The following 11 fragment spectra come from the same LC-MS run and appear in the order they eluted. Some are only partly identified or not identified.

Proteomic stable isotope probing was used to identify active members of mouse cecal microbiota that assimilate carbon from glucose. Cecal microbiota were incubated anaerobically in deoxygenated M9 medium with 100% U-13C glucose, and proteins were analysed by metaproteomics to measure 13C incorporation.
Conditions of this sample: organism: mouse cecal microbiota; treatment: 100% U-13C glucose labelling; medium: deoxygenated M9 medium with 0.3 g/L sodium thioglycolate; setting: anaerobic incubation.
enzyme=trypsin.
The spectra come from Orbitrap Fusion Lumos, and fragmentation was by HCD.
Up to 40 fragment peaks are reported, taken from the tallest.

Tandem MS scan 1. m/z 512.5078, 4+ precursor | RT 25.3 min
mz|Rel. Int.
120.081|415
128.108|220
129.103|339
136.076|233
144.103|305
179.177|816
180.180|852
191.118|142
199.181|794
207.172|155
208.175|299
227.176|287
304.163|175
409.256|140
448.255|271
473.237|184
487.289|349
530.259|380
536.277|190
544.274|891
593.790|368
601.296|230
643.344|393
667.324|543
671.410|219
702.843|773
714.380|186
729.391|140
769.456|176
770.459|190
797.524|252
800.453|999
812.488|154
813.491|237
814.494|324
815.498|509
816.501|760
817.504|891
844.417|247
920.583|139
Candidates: {"LGTGEAVAFENIDKAPEER selected as M+1": "90%"}
What each peak is: 120.081 = imm. F; 530.259 = y4+; 844.417 = y7+; 601.296 = y5+; 536.277 = y9++; 304.163 = y2+; 729.391 = y6+

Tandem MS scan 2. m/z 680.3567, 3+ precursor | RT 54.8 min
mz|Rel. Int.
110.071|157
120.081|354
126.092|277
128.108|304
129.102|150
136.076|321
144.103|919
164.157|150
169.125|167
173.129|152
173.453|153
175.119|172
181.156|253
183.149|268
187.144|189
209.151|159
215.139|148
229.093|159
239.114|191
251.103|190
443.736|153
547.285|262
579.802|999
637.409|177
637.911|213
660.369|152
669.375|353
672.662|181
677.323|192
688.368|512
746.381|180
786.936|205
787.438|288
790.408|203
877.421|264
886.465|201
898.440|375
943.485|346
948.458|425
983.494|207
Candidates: not identified

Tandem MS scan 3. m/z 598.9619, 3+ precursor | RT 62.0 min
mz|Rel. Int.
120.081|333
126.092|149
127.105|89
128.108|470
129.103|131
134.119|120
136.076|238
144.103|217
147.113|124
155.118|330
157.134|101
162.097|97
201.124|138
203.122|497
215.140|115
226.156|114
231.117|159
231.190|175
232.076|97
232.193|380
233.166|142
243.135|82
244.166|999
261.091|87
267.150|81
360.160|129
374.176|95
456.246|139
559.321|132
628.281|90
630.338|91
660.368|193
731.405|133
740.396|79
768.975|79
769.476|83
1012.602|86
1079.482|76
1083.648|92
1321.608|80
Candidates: {"QIETMAEDGTFDVLPK selected as M+1": "60%"}
What each peak is: 244.166 = y2+; 120.081 = imm. F; 129.103 = y1-H2O+; 147.113 = y1+; 226.156 = y2-H2O+

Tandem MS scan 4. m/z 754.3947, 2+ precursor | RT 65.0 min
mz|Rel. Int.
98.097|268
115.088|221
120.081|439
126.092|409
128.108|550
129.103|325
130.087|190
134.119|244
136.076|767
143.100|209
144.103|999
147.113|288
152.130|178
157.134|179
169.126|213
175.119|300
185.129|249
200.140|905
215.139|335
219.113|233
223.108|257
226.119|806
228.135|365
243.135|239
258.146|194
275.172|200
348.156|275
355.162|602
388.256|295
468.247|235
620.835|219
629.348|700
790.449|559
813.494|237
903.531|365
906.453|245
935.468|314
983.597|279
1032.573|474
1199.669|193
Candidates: {"YSPQQ[Deamidated]LSAMILQK": "95%"}
What each peak is: 136.076 = imm. Y; 629.348 = y11++; 355.162 = internal PQQ[Deamidated]; 790.449 = y7+; 1032.573 = y9+; 903.531 = y8+; 129.103 = y1-H2O+; 388.256 = y3+; 147.113 = y1+; 348.156 = b3+; 223.108 = a2+; 468.247 = internal PQQ[Deamidated]L; 620.835 = y11-NH3++; 275.172 = y2+; 258.146 = y2-NH3+; 130.087 = y1-NH3+

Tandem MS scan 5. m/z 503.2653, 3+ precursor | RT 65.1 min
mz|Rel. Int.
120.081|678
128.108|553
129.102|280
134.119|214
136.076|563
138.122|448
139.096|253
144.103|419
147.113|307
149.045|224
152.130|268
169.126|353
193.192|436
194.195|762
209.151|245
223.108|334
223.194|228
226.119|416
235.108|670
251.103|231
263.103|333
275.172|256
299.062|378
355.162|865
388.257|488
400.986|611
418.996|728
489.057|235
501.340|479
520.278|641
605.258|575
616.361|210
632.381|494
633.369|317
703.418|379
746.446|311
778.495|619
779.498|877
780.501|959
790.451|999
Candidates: {"YSPQQ[Deamidated]LSAMILQK": "60%", "YSPQ[Deamidated]QLSAMILQK": "40%"}
These differ only in where the modification sits.
What each peak is (first sequence): 790.451 = y7+; 355.162 = internal PQQ[Deamidated]; 605.258 = b5+; 136.076 = imm. Y; 632.381 = y5+; 388.257 = y3+; 501.340 = y4+; 703.418 = y6+; 223.108 = a2+; 147.113 = y1+; 129.102 = y1-H2O+; 275.172 = y2+; 251.103 = b2+

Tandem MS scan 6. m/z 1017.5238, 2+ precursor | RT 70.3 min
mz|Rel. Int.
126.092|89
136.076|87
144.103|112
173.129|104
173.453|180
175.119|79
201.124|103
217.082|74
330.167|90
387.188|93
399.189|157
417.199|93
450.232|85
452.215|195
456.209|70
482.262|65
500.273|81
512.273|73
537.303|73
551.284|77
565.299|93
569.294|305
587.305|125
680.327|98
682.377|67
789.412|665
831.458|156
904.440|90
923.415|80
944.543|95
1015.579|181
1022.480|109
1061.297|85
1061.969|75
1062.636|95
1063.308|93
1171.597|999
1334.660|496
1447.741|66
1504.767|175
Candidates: {"Q[Deamidated]ISSLGIYPAVDPLESTSR": "99%"}
What each peak is: 1171.597 = y11+; 789.412 = y7+; 1334.660 = y12+; 569.294 = b6-H2O+; 1504.767 = y14+; 399.189 = b4-H2O+; 587.305 = b6+; 173.129 = internal IS-CO; 201.124 = internal IS; 417.199 = b4+; 330.167 = b3+; 904.440 = y8+; 136.076 = imm. Y; 450.232 = y4+; 175.119 = y1+; 217.082 = internal ES; 512.273 = b5-H2O+; 682.377 = b7-H2O+; 1447.741 = y13+

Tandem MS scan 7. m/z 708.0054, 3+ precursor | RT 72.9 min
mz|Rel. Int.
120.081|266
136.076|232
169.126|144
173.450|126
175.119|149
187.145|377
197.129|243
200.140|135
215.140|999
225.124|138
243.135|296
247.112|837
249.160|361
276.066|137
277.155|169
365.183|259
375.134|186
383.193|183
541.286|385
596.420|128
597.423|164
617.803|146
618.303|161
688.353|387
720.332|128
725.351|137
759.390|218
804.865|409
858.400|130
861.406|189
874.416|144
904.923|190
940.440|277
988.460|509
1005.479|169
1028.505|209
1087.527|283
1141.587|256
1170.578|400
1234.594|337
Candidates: unknown

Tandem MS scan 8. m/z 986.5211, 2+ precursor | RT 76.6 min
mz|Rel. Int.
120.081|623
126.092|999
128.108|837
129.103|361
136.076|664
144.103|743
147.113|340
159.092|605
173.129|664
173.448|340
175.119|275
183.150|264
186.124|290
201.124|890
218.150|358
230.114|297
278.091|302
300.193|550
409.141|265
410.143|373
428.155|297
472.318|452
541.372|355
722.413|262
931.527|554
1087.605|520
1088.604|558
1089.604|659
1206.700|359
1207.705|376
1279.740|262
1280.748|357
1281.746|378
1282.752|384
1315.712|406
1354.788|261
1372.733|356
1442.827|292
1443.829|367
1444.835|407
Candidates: unidentified

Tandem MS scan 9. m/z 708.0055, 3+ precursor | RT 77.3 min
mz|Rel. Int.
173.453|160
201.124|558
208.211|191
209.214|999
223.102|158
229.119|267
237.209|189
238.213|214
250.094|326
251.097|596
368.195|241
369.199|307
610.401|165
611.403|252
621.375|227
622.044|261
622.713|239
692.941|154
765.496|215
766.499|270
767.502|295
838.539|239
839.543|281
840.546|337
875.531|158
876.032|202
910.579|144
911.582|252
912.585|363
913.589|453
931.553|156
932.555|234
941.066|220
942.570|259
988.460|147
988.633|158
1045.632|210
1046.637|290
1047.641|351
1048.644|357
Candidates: none found

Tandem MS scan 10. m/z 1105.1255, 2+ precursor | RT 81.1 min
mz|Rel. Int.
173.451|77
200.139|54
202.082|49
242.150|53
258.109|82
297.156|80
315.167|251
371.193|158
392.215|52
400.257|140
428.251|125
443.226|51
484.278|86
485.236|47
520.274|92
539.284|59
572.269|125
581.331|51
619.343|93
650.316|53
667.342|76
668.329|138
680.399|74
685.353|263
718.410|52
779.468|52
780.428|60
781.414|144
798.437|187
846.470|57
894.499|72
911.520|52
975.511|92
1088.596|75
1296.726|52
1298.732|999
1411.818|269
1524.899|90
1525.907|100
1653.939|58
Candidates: {"ISNIQEILPVLEQIVQSSAK": "40%"}
What each peak is: 1298.732 = y12+; 1411.818 = y13+; 685.353 = b6+; 315.167 = b3+; 798.437 = b7+; 371.193 = internal IQE; 781.414 = b7-NH3+; 400.257 = a4+; 668.329 = b6-NH3+; 428.251 = b4+; 1525.907 = y14+ M+1; 619.343 = y6+; 520.274 = y5+; 1524.899 = y14+; 484.278 = internal IQEI; 258.109 = internal QE; 297.156 = b3-H2O+; 667.342 = b6-H2O+; 680.399 = internal PVLEQI; 894.499 = b8-NH3+; 780.428 = b7-H2O+; 539.284 = b5-NH3+; 1653.939 = y15+; 200.139 = y2-H2O+; 242.150 = internal IQ; 911.520 = b8+; 392.215 = y4+; 443.226 = internal SNIQ; 202.082 = internal SN; 485.236 = internal NIQE

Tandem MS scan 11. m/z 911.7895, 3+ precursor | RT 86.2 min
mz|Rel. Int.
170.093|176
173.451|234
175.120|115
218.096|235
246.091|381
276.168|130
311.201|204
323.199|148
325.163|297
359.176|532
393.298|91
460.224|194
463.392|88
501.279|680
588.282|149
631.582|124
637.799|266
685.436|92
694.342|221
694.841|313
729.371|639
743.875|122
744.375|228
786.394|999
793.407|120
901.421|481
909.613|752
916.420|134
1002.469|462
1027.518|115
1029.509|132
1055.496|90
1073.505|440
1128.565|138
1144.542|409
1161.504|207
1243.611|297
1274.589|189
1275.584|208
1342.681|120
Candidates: {"NMVTGAAQM[Oxidation]DGAIIVVAATDGPMPQTR selected as M+2": "90%"}
What each peak is: 786.394 = y7+; 501.279 = y4+; 729.371 = y6+; 901.421 = y8+; 1002.469 = y9+; 1073.505 = y10+; 1144.542 = y11+; 246.091 = b2+; 1243.611 = y12+; 218.096 = a2+; 276.168 = y2+; 1342.681 = y13+; 175.120 = y1+; 1055.496 = y10-H2O+